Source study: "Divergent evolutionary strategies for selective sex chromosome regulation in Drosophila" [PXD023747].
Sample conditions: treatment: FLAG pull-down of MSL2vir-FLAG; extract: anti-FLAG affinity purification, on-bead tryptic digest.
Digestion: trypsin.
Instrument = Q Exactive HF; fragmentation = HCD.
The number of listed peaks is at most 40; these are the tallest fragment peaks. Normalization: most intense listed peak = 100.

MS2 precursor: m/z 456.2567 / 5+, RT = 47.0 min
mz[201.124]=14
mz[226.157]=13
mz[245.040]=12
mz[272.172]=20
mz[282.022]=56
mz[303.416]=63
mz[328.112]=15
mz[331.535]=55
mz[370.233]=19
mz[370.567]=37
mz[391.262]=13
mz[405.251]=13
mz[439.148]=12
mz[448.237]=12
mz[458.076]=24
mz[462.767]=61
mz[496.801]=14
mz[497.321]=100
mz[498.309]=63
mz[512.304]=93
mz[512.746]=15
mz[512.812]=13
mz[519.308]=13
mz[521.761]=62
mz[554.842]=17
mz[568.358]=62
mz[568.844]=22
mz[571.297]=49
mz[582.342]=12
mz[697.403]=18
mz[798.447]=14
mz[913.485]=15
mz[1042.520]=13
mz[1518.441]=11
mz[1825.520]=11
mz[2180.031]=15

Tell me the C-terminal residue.
R = arginine.

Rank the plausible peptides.
RKPAEKVDVIVEDTEAPKPR, probability 0.99

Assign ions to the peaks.
m/z 272.17: y(2)
m/z 497.32: y(4)
m/z 568.36: y(5)
m/z 697.40: y(6)
m/z 798.45: y(7)
m/z 913.49: y(8)
m/z 1042.52: y(9)
m/z 521.76: y(9)^2+
m/z 571.30: y(10)^2+
m/z 582.34: b(5)
m/z 405.25: b(7)^2+
m/z 462.77: b(8)^2+
m/z 512.30: b(9)^2+
m/z 568.84: b(10)^2+
m/z 448.24: y(8)-H2O^2+
m/z 226.16: internal KP